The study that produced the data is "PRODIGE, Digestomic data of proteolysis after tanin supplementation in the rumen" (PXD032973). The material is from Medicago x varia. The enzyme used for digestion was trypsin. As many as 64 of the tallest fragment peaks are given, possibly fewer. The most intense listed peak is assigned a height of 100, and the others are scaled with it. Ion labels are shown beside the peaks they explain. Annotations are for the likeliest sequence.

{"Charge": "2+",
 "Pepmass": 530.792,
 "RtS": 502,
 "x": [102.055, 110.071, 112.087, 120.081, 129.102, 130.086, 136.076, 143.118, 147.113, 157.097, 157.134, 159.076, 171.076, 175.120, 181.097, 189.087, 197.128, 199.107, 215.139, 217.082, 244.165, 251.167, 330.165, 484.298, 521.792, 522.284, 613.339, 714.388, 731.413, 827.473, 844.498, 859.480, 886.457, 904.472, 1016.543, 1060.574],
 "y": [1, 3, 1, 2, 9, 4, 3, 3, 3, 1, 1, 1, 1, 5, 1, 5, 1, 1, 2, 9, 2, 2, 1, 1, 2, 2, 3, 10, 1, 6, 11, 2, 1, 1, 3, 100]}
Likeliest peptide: not identified